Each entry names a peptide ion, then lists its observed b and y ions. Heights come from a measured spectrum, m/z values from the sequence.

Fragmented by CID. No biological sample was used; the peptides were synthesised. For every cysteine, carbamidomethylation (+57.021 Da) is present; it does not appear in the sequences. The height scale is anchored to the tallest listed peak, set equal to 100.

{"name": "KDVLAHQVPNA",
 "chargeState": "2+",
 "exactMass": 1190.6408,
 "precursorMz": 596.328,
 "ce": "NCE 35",
 "mass": [204.098, 244.129, 264.163, 301.151, 333.172, 343.198, 368.690, 396.722, 400.219, 425.233, 446.256, 456.282, 474.767, 494.782, 527.319, 528.278, 532.280, 551.804, 664.378, 665.337, 736.374, 792.436, 849.458, 891.505, 948.526, 988.557, 1063.553, 1102.600],
 "i": [2.1, 2.1, 0.1, 49.3, 0.1, 1.5, 0.1, 1.1, 6.0, 0.1, 2.3, 3.7, 0.3, 6.9, 8.9, 4.8, 0.5, 12.1, 10.1, 14.0, 6.6, 9.6, 3.2, 100.0, 3.2, 0.6, 5.3, 0.1],
 "annotation": ["y2", "b2", "b5 2+", "y3", "y6 2+", "b3", "y7 2+", "b7 2+", "y4", "y8 2+", "b8 2+", "b4", "y9 2+", "b9 2+", "b5", "y5", "y10 2+", "b10 2+", "b6", "y6", "y7", "b7", "y8", "b8", "y9", "b9", "y10", "b10"]}

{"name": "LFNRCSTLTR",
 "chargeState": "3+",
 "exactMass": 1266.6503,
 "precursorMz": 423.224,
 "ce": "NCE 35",
 "mass": [175.119, 195.129, 245.653, 261.160, 266.156, 276.167, 289.169, 346.171, 369.184, 375.203, 389.251, 389.687, 440.211, 447.235, 490.298, 496.753, 504.256, 531.304, 547.277, 577.790, 691.334, 737.361, 778.366, 879.414, 893.462, 992.498],
 "i": [1.9, 0.9, 1.6, 15.1, 2.3, 7.2, 4.2, 4.6, 2.1, 1.5, 20.8, 20.8, 5.4, 6.0, 11.6, 4.2, 100.0, 1.2, 1.0, 61.9, 0.8, 0.8, 0.9, 0.8, 0.1, 0.1],
 "annotation": ["y1", "y3 2+", "y4 2+", "b2", "b4 2+", "y2", "y5 2+", "b5 2+", "y6 2+", "b3", "y3", "b6 2+", "b7 2+", "y7 2+", "y4", "b8 2+", "y8 2+", "b4", "b9 2+", "y9 2+", "b5", "y6", "b6", "b7", "y7", "b8"]}

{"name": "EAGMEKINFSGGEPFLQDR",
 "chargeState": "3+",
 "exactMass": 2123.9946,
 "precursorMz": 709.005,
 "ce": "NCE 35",
 "mass": [201.087, 258.108, 266.148, 290.146, 339.682, 380.189, 388.208, 389.149, 418.204, 437.210, 481.241, 509.751, 510.745, 518.192, 531.289, 553.267, 554.261, 611.282, 626.801, 646.286, 675.803, 678.357, 683.823, 740.365, 759.371, 775.410, 797.864, 804.412, 854.406, 868.934, 873.413, 904.452, 934.454, 961.474, 962.965, 975.949, 998.483, 1018.495, 1020.482, 1105.527, 1107.514, 1164.535, 1221.557, 1252.596, 1350.599, 1447.652, 1479.723, 1607.818],
 "i": [1.2, 0.6, 0.2, 4.0, 1.2, 0.8, 58.9, 2.1, 7.8, 0.4, 4.4, 10.1, 1.9, 4.6, 12.0, 8.5, 8.0, 9.0, 8.3, 9.3, 45.9, 15.7, 9.0, 3.1, 5.6, 100.0, 4.5, 5.6, 8.1, 54.4, 3.2, 9.1, 4.6, 19.9, 18.9, 8.8, 4.2, 11.5, 5.7, 2.2, 4.1, 2.7, 1.0, 0.8, 9.3, 0.2, 0.4, 0.1],
 "annotation": ["b2", "b3", "y4 2+", "y2", "y5 2+", "b7 2+", "y6 2+", "b4", "y3", "b8 2+", "y8 2+", "y9 2+", "b9 2+", "b5", "y4", "y10 2+", "b10 2+", "b12 2+", "y11 2+", "b6", "b13 2+", "y5", "y12 2+", "y13 2+", "b7", "y6", "b15 2+", "y14 2+", "b16 2+", "y15 2+", "b8", "y7", "y16 2+", "y8", "y17 2+", "b18 2+", "y18 2+", "y9", "b9", "y10", "b10", "b11", "b12", "y11", "b13", "b14", "y13", "y14"]}

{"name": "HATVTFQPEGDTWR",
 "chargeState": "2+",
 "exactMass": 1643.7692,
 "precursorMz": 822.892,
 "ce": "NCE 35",
 "mass": [310.151, 361.198, 393.201, 409.219, 430.698, 462.246, 494.728, 506.248, 510.267, 568.262, 577.273, 592.273, 618.786, 634.294, 642.796, 657.336, 668.320, 718.844, 735.836, 754.362, 763.337, 785.394, 860.390, 882.447, 988.448, 1011.489, 1068.511, 1135.517, 1183.538, 1236.564, 1284.585, 1335.633, 1436.680, 1470.665, 1507.718],
 "i": [5.1, 1.1, 0.3, 6.6, 0.3, 23.7, 0.2, 0.4, 5.7, 1.0, 2.9, 0.4, 0.5, 12.9, 0.6, 13.2, 0.9, 0.8, 0.6, 1.5, 2.0, 47.5, 100.0, 0.6, 27.7, 8.1, 1.9, 35.5, 15.5, 51.6, 1.7, 22.7, 60.1, 2.4, 7.4],
 "annotation": ["b3", "y2", "b7 2+", "b4", "y7 2+", "y3", "y8 2+", "b9 2+", "b5", "y9 2+", "y4", "b11 2+", "y10 2+", "y5", "b12 2+", "b6", "y11 2+", "y12 2+", "b13 2+", "y13 2+", "y6", "b7", "y7", "b8", "y8", "b9", "b10", "y9", "b11", "y10", "b12", "y11", "y12", "b13", "y13"]}

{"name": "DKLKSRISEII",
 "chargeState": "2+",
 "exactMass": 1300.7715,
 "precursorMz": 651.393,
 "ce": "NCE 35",
 "mass": [244.129, 245.186, 357.213, 374.229, 409.243, 421.266, 461.261, 464.782, 473.290, 485.308, 529.304, 529.832, 572.340, 574.345, 585.846, 593.880, 728.441, 730.446, 817.478, 841.525, 928.557, 945.573, 1057.600, 1058.657, 1170.684, 1186.752],
 "i": [3.7, 2.8, 8.0, 0.5, 0.1, 1.2, 0.8, 4.3, 1.0, 4.3, 25.9, 11.2, 9.2, 0.9, 100.0, 61.3, 2.7, 4.2, 25.3, 6.2, 4.5, 22.9, 7.1, 19.1, 1.4, 0.1],
 "annotation": ["b2", "y2", "b3", "y3", "y7 2+", "b7 2+", "y4", "b8 2+", "y8 2+", "b4", "b9 2+", "y9 2+", "b5", "y5", "b10 2+", "y10 2+", "b6", "y6", "y7", "b7", "b8", "y8", "b9", "y9", "b10", "y10"]}

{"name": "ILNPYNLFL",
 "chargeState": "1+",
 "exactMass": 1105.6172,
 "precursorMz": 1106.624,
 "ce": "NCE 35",
 "mass": [341.218, 392.254, 438.271, 506.297, 601.334, 669.361, 715.377, 766.413, 828.461, 880.456, 975.530, 993.540],
 "i": [1.1, 0.9, 0.9, 2.0, 11.9, 2.6, 27.4, 71.7, 70.4, 34.3, 100.0, 8.2],
 "annotation": ["b3", "y3", "b4", "y4", "b5", "y5", "b6", "y6", "b7", "y7", "b8", "y8"]}

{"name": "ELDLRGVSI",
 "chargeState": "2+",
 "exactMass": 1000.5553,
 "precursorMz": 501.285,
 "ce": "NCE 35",
 "mass": [219.134, 243.134, 266.166, 314.177, 318.202, 322.708, 358.161, 375.224, 380.222, 392.222, 435.738, 436.764, 471.245, 531.325, 627.346, 644.409, 684.367, 759.436, 783.436, 870.468, 872.520],
 "i": [100.0, 5.1, 0.1, 0.3, 0.8, 0.3, 2.0, 5.9, 4.3, 1.3, 9.7, 2.6, 1.2, 13.4, 4.2, 7.4, 0.5, 20.3, 30.2, 5.5, 1.5],
 "annotation": ["y2", "b2", "y5 2+", "b5 2+", "y3", "y6 2+", "b3", "y4", "y7 2+", "b7 2+", "b8 2+", "y8 2+", "b4", "y5", "b5", "y6", "b6", "y7", "b7", "b8", "y8"]}

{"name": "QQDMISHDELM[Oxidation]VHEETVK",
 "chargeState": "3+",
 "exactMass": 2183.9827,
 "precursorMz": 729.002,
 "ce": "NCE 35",
 "mass": [246.181, 257.124, 303.161, 347.229, 371.690, 372.151, 420.687, 421.224, 476.271, 478.201, 494.742, 503.192, 551.284, 599.264, 605.314, 615.805, 616.276, 673.319, 722.316, 741.848, 742.373, 785.364, 790.845, 840.367, 841.441, 841.906, 907.427, 919.888, 955.394, 964.940, 970.412, 988.477, 1019.946, 1028.969, 1084.436, 1101.561, 1197.521, 1230.604, 1344.556, 1345.630, 1443.624],
 "i": [5.9, 4.8, 2.8, 22.9, 18.6, 18.9, 2.1, 21.7, 24.8, 4.9, 9.3, 10.1, 53.3, 27.6, 75.1, 49.8, 36.6, 30.9, 4.6, 4.7, 87.3, 100.0, 10.3, 3.6, 77.0, 77.0, 24.4, 7.4, 13.1, 64.9, 12.8, 22.3, 26.0, 9.9, 12.4, 5.7, 8.7, 7.7, 1.8, 4.2, 2.1],
 "annotation": ["y2", "b2", "y5 2+", "y3", "y6 2+", "b3", "b7 2+", "y7 2+", "y4", "b8 2+", "y8 2+", "b4", "y9 2+", "b10 2+", "y5", "y10 2+", "b5", "y11 2+", "b12 2+", "y12 2+", "y6", "y13 2+", "b13 2+", "b7", "y7", "y14 2+", "y15 2+", "b15 2+", "b8", "y16 2+", "b16 2+", "y8", "b17 2+", "y17 2+", "b9", "y9", "b10", "y10", "b11", "y11", "b12"]}

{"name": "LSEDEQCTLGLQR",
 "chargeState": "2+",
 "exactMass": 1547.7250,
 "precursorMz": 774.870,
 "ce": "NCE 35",
 "mass": [303.178, 330.166, 344.211, 416.262, 445.193, 473.283, 488.256, 552.777, 574.235, 586.367, 610.290, 674.812, 687.415, 702.294, 718.328, 847.445, 862.325, 963.372, 975.504, 1076.456, 1104.547, 1133.478, 1219.574, 1246.562, 1348.616, 1374.621],
 "i": [18.8, 2.6, 0.1, 13.0, 6.7, 100.0, 1.1, 1.4, 6.7, 29.7, 0.3, 18.0, 34.5, 12.1, 2.7, 43.4, 6.0, 8.3, 28.5, 24.4, 10.8, 5.6, 12.5, 15.3, 3.6, 11.0],
 "annotation": ["y2", "b3", "y6 2+", "y3", "b4", "y4", "y8 2+", "y9 2+", "b5", "y5", "y10 2+", "y11 2+", "y6", "b6", "y12 2+", "y7", "b7", "b8", "y8", "b9", "y9", "b10", "y10", "b11", "y11", "b12"]}

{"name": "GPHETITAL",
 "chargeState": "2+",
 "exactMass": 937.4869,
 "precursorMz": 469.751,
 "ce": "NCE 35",
 "mass": [132.102, 155.081, 203.139, 211.095, 292.140, 304.187, 318.161, 368.685, 404.203, 417.271, 421.183, 441.240, 518.318, 522.231, 635.315, 647.361, 736.362, 784.420, 807.400],
 "i": [0.3, 0.3, 21.3, 0.1, 1.6, 12.1, 0.2, 2.9, 100.0, 1.6, 2.7, 0.8, 1.5, 2.7, 26.3, 0.5, 38.5, 0.1, 42.2],
 "annotation": ["y1", "b2", "y2", "b4 2+", "b3", "y3", "b6 2+", "b7 2+", "b8 2+", "y4", "b4", "y8 2+", "y5", "b5", "b6", "y6", "b7", "y7", "b8"]}

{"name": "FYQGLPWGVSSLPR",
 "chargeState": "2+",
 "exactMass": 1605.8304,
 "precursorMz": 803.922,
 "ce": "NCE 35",
 "mass": [272.172, 311.139, 385.256, 439.198, 451.248, 472.288, 496.219, 499.775, 556.317, 559.320, 609.303, 648.857, 658.388, 706.356, 715.410, 730.388, 892.435, 901.489, 949.457, 998.542, 1048.525, 1111.626, 1135.557, 1168.647, 1222.589, 1296.706, 1335.673, 1432.726, 1459.769],
 "i": [3.1, 1.2, 1.3, 2.8, 0.4, 2.4, 2.6, 0.8, 0.3, 11.3, 22.4, 8.5, 1.6, 1.0, 5.7, 1.2, 2.8, 2.0, 0.8, 100.0, 7.6, 2.2, 1.8, 9.2, 1.1, 1.2, 6.0, 0.3, 0.2],
 "annotation": ["y2", "b2", "y3", "b3", "y8 2+", "y4", "b4", "y9 2+", "y10 2+", "y5", "b5", "y12 2+", "y6", "b6", "y7", "y13 2+", "b7", "y8", "b8", "y9", "b9", "y10", "b10", "y11", "b11", "y12", "b12", "b13", "y13"]}

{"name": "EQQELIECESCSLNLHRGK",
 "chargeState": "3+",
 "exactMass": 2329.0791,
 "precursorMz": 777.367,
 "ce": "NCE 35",
 "mass": [249.151, 258.108, 360.235, 362.714, 386.167, 419.256, 497.294, 515.210, 586.304, 610.378, 628.294, 650.825, 724.421, 730.840, 837.505, 870.420, 972.967, 985.933, 1030.451, 1063.983, 1084.568, 1101.026, 1171.600, 1246.526, 1300.643],
 "i": [2.3, 12.5, 5.2, 6.7, 3.9, 6.3, 100.0, 4.9, 21.2, 99.2, 18.8, 17.1, 55.8, 97.9, 7.1, 4.8, 47.5, 4.9, 4.0, 5.1, 10.2, 3.4, 0.3, 2.4, 1.4],
 "annotation": ["y4 2+", "b2", "y3", "y6 2+", "b3", "y7 2+", "y4", "b4", "y10 2+", "y5", "b5", "y11 2+", "y6", "y12 2+", "y7", "b7", "y16 2+", "b16 2+", "b8", "b17 2+", "y9", "y18 2+", "y10", "b10", "y11"]}